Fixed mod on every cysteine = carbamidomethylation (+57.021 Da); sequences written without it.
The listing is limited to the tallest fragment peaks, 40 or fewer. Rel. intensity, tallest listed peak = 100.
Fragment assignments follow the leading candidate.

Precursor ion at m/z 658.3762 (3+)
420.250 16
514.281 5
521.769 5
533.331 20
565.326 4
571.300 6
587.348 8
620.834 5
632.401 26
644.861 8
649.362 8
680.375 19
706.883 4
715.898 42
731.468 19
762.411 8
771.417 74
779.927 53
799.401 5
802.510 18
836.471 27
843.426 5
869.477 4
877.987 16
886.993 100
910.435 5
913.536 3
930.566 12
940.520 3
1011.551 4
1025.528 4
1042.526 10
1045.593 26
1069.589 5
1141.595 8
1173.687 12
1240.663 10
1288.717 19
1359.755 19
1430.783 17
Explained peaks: [(420.250, "y4"), (533.331, "y5 +L"), (632.401, "y6 +V"), (731.468, "y7 +V"), (802.510, "y8 +A"), (930.566, "y9 +Q"), (1045.593, "y10 +D"), (1173.687, "y11 +K"), (587.348, "y11(2+)"), (1288.717, "y12 +D"), (644.861, "y12(2+)"), (1359.755, "y13 +A"), (680.375, "y13(2+)"), (1430.783, "y14 +A"), (715.898, "y14(2+)"), (779.927, "y15(2+) +Q"), (836.471, "y16(2+) +I"), (886.993, "y17(2+) +T"), (913.536, "y9-NH3"), (771.417, "y15-NH3(2+)"), (877.987, "y17-H2O(2+)"), (1025.528, "b10-H2O")]
Matches:
#1 TVTIQAADKDQAVVLATTK (prob. 0.90)
Mods: none
Calculated mass: 1972.0841 Da
Precursor mass error: +11.5 ppm
Intensity explained: 84%
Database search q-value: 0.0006
Species: Arabidopsis thaliana
Neutral mass: 1972.107 Da

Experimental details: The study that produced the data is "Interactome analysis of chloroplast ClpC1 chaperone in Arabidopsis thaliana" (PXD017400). Sample species: Arabidopsis thaliana. The sample: material: rosette leaf, StrepTactin affinity eluate. Digestion enzyme: trypsin. Measured on Q Exactive.